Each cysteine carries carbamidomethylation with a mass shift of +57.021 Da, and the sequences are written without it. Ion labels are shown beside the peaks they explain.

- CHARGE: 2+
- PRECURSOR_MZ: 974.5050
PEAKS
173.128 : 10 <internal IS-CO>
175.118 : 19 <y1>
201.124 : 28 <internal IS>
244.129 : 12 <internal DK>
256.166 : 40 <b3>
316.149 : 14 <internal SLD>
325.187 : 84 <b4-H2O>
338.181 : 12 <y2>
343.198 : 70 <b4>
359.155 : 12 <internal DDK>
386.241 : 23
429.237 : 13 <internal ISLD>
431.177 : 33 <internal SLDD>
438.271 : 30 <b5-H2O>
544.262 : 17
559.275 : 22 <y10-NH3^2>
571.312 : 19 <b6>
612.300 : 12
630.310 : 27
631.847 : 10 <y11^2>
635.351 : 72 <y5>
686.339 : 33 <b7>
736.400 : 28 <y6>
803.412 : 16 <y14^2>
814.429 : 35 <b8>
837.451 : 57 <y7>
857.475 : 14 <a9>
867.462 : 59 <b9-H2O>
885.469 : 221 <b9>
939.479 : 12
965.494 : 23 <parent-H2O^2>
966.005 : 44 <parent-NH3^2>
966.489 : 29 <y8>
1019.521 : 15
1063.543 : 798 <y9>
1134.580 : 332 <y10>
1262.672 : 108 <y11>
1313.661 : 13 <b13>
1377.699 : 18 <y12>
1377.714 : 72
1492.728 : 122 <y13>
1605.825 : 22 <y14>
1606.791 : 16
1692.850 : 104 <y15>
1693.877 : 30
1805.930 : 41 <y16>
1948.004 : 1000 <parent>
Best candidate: AAISLDDKAPETTPTVYR (prob. 99%)
Elemental formula: C85H138N22O30
Monoisotopic mass: 1946.9949 Da
Precursor mass error: +0.3 ppm
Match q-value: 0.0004
From protein: Thymidine phosphorylase (deoA, A0A7H8UCJ4)
Protein positions: 419-436
Stretches of unproven order: P14-V16

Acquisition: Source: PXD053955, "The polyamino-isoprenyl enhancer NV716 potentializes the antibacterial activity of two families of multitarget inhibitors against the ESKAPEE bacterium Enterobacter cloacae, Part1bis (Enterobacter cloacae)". The material is from Enterobacter cloacae. Experimental condition: strain: ATCC 23355; material: cell lysate; extract: streptavidin enrichment of click-labelled proteins. Protease for the digest: trypsin. The experiment used Q Exactive Plus as its mass spectrometer. Where isotope peaks gave a fragment's charge, it was converted to its singly charged m/z.